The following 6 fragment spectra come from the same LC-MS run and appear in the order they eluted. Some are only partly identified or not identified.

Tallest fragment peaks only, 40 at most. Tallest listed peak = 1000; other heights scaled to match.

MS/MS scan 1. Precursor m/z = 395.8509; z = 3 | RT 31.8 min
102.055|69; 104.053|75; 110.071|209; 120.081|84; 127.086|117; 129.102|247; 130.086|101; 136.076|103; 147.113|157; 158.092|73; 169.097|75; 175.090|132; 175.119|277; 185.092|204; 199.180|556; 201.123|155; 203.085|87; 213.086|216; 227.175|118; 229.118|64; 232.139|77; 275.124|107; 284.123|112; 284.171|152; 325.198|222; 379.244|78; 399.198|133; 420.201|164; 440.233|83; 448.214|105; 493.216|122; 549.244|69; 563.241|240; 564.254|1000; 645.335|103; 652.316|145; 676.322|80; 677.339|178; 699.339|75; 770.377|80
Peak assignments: 147.113 [y1], 284.171 [y2], 399.198 [y3], 699.339 [y6], 770.377 [y7], 213.086 [b2], 284.123 [b3], 129.102 [y1-H2O], 130.086 [y1-NH3], 185.092 [a2], 104.053 [Imm-M], 110.071 [Imm-H]
Assignment: DPAMASNVDHK at M+1
Match probability: 0.99
Calculated mass: 1183.5292 Da
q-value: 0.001
Residues the ladder does not order: D1-P2, S6-V8

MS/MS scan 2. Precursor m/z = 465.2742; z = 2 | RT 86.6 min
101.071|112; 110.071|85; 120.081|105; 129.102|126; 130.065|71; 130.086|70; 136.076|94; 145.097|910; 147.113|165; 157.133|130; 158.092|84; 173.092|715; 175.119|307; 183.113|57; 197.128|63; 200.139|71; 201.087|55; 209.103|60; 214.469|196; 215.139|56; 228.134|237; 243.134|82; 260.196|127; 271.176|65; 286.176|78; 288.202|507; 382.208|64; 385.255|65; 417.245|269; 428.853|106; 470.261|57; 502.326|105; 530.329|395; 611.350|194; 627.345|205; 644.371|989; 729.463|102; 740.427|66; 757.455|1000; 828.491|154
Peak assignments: 175.119 [y1], 417.245 [y3], 530.329 [y4], 644.371 [y5], 757.455 [y6], 828.491 [y7], 173.092 [b2], 286.176 [b3], 158.092 [y1-NH3], 627.345 [y5-NH3], 740.427 [y6-NH3], 382.208 [b4-H2O], 145.097 [a2], 200.139 [internal-LN-CO], 215.139 [internal-E[+14.0157]V-CO], 228.134 [internal-LN], 243.134 [internal-E[+14.0157]V], 470.261 [internal-NIE[+14.0157]V]
Assignment: TALNIE[+14.0157]VR
Match probability: 0.75
Could also be: another sequence or form - 0.25

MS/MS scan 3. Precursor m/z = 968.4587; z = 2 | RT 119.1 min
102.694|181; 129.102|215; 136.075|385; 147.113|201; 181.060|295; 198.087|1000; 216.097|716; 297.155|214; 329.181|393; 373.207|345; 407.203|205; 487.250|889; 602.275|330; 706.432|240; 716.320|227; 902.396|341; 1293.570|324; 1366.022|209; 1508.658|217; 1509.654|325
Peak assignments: 147.113 [y1], 373.207 [y3], 487.250 [y4], 602.275 [y5], 716.320 [y6], 902.396 [y7], 1293.570 [y10], 1508.658 [y12], 216.097 [b3], 329.181 [b4], 129.102 [y1-H2O], 198.087 [b3-H2O], 136.075 [Imm-Y], 1509.654 [y12 13C]
Assignment: GSALVTNYDIWNN[+0.9840]NPEK
Match probability: 0.95
Calculated mass: 1934.9010 Da
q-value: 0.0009
Residues the ladder does not order: G1-A3, T6-N7, Y8-I10, P15-E16

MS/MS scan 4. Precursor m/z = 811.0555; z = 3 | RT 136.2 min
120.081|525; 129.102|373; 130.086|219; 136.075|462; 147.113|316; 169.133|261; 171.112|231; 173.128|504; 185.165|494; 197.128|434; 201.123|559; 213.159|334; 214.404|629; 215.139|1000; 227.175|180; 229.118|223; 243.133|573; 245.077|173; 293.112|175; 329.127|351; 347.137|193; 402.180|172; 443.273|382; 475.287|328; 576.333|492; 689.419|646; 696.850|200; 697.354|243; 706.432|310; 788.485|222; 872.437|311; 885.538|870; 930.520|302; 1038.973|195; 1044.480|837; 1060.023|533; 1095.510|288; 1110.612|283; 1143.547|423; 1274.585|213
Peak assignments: 147.113 [y1], 475.287 [y5], 576.333 [y6], 788.485 [y8], 885.538 [y9], 443.273 [y9++], 696.850 [y14++], 243.133 [b2], 129.102 [y1-H2O], 130.086 [y1-NH3], 201.123 [y4-NH3++], 215.139 [a2], 120.081 [Imm-F], 136.075 [Imm-Y], 697.354 [y14++ 13C]
Assignment: ELLDEYEFPGDDTPIVTGSALK plus a sodium ion in place of a proton (+21.982 Da), site not determined
Match probability: 0.40
Could also be: another sequence or form - 0.60

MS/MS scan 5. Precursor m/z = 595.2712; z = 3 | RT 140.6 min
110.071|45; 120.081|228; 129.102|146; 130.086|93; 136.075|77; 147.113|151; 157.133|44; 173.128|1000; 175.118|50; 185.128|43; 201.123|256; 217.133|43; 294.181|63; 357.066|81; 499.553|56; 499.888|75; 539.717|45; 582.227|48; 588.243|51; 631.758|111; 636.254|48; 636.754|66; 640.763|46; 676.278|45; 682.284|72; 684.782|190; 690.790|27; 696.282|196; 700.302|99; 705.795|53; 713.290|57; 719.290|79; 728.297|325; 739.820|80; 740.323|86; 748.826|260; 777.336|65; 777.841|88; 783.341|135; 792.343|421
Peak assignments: 147.113 [y1], 294.181 [y2], 700.302 [y11++], 748.826 [y12++], 499.553 [y12+++], 792.343 [y13++], 201.123 [b2], 129.102 [y1-H2O], 130.086 [y1-NH3], 739.820 [y12-H2O++], 783.341 [y13-H2O++], 173.128 [a2], 120.081 [Imm-F], 136.075 [Imm-Y], 499.888 [y12+++ 13C], 740.323 [y12-H2O++ 13C]
Assignment: SLSPFAYSEGWQVFK with a calcium ion in place of two protons (+37.947 Da) (unlocalised)
Match probability: 0.40
Could also be: another sequence or form - 0.60

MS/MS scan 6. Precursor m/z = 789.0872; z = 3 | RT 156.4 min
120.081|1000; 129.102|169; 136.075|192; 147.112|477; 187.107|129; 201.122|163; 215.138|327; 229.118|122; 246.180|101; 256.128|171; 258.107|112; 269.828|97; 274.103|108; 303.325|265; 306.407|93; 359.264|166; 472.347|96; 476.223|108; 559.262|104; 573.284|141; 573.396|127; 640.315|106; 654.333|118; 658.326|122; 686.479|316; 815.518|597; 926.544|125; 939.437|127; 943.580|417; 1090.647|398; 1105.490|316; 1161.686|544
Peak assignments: -
Assignment: no confident match

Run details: Proteins extracted in Laemmli buffer with DTT, sonication, 95 °C, then urea; SDS-PAGE in-gel tryptic digest; label-free nanoLC-MS/MS on C18 with Q Exactive HF, data-dependent top-20 HCD; X!Tandem search against metagenomes. The sample: organism: microbial mat metagenome (Epsilon- and Gammaproteobacteria); material: filamentous microbial biofilm; setting: shallow-water marine gas vent, about 3 m depth; extract: total protein, Laemmli buffer and urea, in-gel trypsin digest; method: label-free nanoLC-MS/MS, C18, Q Exactive HF, data-dependent acquisition. Enzymatic digestion was performed using trypsin.